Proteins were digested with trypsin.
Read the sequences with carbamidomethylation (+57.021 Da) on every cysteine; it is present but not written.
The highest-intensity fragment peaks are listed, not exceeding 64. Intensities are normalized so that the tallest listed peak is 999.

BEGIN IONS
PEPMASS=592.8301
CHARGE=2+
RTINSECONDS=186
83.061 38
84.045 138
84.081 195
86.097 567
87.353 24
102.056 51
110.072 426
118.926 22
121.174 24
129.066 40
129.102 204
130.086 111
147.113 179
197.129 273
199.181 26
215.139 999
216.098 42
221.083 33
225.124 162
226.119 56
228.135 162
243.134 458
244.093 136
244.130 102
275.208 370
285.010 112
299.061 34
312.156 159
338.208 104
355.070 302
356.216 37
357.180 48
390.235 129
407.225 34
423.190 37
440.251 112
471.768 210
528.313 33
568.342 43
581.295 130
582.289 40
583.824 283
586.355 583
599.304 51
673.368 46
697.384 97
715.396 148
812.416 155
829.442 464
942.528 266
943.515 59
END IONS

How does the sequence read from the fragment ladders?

Neutral mass 1183.646 Da (precursor m/z 592.8301, 2+).

y series | from C-terminus | start H2O + H+ (19.018):
y1 147.113: +128.095 = K
y2 275.208: +128.095 = K
y3 390.235: +115.027 = D
y5 586.355: +196.120 = a gap (could be P + V, in either order)
y6 715.396: +129.041 = E
y7 829.442: +114.046 = N
y8 942.528: +113.086 = L/I
Between the last y ion and the whole peptide (MH+): 242.12 = a gap (could be E + L/I, or K + N, in either order)

b series read N-terminus first; origin at a proton (1.007):
b2 243.134: +242.127 = a gap (could be E + L/I, or K + N, in either order)
b3 356.216: +113.082 = L/I
b5 599.304: +243.088 = a gap (could be D + Q, or E + N, or G + W, in either order)

From these steps alone: <gap 242.127>LNE<gap 196.120>DKK. I and L are not distinguished.

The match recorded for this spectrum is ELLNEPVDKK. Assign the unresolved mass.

Gap 242.127 -> EL (242.127)
Gap 196.120 -> PV (196.121)
The whole peptide comes to 1183.645 Da, against 1183.646 measured.

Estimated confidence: almost certain
Assignments: y1 (147.113); y2 (275.208); y3 (390.235); y5 (586.355); y6 (715.396); y7 (829.442); y8 (942.528); y8++ (471.768); y9++ (528.313); b2 (243.134); b3 (356.216); b5 (599.304); y1-H2O (129.102); y1-NH3 (130.086); y5-H2O (568.342); y6-H2O (697.384); y7-NH3 (812.416); b2-H2O (225.124); b3-H2O (338.208); b5-H2O (581.295); a1 (102.056); a2 (215.139); precursor-H2O++ (583.824); internal PV (197.129); internal NE-CO (216.098); internal LN (228.135); internal NE (244.093); internal DK (244.130); internal PVD (312.156); internal LNE (357.180); internal PVDK (440.251); Imm-E-H2O (84.045); Imm-K-NH3 (84.081); Imm-L/I (86.097)